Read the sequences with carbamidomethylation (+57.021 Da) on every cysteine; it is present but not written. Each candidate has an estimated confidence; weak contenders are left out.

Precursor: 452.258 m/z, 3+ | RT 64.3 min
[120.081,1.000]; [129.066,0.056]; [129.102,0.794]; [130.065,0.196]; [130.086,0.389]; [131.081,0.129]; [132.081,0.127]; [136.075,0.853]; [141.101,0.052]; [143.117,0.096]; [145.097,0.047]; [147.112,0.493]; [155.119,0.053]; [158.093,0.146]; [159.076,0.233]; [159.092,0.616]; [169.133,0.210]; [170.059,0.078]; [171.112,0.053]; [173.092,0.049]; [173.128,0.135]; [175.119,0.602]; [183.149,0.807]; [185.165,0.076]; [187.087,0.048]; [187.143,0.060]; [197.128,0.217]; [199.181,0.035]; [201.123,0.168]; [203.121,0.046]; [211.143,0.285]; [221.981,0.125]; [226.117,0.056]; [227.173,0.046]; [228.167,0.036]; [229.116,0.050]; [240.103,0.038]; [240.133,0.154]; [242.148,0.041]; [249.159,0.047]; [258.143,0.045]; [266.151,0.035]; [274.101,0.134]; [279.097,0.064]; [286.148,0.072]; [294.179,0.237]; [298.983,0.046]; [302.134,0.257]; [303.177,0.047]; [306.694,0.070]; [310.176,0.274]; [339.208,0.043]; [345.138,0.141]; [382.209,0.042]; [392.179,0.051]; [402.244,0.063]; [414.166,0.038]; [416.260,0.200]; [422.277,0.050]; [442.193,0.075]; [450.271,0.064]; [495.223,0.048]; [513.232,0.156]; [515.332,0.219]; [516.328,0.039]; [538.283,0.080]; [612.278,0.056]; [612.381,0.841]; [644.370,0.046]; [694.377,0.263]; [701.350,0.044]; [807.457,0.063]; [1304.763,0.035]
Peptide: SADAVSVIPVLQR (confidence 99%)
Formula: C59H103N17O19
Theoretical neutral mass: 1353.7616 Da
Intensity explained: 25%
Bonds covered: 8 of 12
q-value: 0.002
Source protein: ADP-sugar pyrophosphatase (Nudt5, Q9JKX6)
Measured neutral mass: 1353.752 Da
Order not fixed by the main ion series: S1-A2, V5-I8
What each peak is:
m/z 175.12: y1
m/z 303.18: y2
m/z 416.26: y3
m/z 515.33: y4
m/z 612.38: y5
m/z 306.69: y5^2
m/z 159.08: b2
m/z 274.10: b3
m/z 345.14: b4
m/z 158.09: y1-17
m/z 286.15: y2-17
m/z 513.23: b6-18
m/z 131.08: a2
m/z 240.13: internal AVS-18
m/z 258.14: internal AVS

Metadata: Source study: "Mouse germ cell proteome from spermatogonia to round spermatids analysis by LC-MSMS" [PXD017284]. The sample material stems from Mus musculus. Proteomic profiling of mouse male germ cells isolated at nine sub-stages of spermatogenesis, from spermatogonia through meiosis to round spermatids. Each sample's peptides were split into five high-pH fractions and each fraction was analysed three times. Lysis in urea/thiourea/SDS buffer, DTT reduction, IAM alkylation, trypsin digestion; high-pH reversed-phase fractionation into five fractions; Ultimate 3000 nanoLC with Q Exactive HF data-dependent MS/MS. Sample details: material: male germ cells; fraction: fraction 4. The digestion used trypsin. Instrument = Q Exactive HF; fragmentation = HCD.